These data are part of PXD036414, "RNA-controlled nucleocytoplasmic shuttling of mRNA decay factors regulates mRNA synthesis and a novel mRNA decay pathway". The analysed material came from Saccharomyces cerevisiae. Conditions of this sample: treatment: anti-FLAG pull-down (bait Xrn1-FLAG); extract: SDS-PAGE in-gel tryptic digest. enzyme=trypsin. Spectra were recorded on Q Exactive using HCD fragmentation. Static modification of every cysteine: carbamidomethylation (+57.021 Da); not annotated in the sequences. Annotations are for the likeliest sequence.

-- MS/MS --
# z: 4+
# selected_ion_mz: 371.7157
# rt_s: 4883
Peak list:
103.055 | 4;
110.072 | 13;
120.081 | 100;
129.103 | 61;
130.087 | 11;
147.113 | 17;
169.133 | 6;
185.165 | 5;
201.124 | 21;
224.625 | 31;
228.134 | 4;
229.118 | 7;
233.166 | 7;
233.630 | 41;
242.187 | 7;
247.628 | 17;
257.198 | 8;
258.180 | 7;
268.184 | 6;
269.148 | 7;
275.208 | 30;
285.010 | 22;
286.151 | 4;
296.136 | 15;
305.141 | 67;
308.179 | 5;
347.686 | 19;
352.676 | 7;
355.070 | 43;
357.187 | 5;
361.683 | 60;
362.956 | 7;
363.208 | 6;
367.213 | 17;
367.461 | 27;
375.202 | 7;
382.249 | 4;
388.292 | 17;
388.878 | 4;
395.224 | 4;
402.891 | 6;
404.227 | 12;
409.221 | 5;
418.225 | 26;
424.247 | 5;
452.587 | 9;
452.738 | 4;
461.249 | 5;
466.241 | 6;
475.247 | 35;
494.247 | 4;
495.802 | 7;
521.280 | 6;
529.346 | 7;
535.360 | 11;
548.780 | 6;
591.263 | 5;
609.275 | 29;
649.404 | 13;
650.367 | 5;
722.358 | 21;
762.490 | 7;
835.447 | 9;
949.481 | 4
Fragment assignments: 147.113: y1 +K, 275.208: y2 +K, 388.292: y3 +I, 535.360: y4 +F, 268.184: y4++, 649.404: y5 +N, 762.490: y6 +L, 495.802: y8++ +DL, 286.151: b2 +ER, 357.187: b3 +A, 494.247: b4 +H, 247.628: b4++, 609.275: b5 +D, 305.141: b5++, 722.358: b6 +L, 361.683: b6++, 835.447: b7 +L, 418.225: b7++, 949.481: b8 +N, 475.247: b8++, 548.780: b9++ +F, 129.103: y1-H2O, 130.087: y1-NH3, 257.198: y2-H2O, 258.180: y2-NH3, 591.263: b5-H2O, 296.136: b5-H2O++, 352.676: b6-H2O++, 409.221: b7-H2O++, 466.241: b8-H2O++, 367.213: prec-H2O++++, 367.461: prec-NH3++++, 201.124: DL-CO internal, 228.134: LN internal, 229.118: DL internal, 242.187: IK internal, 375.202: LNF internal, 110.072: Imm-H, 120.081: Imm-F
Suggested sequence: ERAHDLLNFIKK (99%)
Modifications: none | Formula: C67H110N20O18 | Calculated mass: 1482.8307 Da | Mass error: +2.0 ppm | Bonds covered: 10 of 11 | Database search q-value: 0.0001 | Protein's organism: Saccharomyces cerevisiae | Observed mass: 1482.834 Da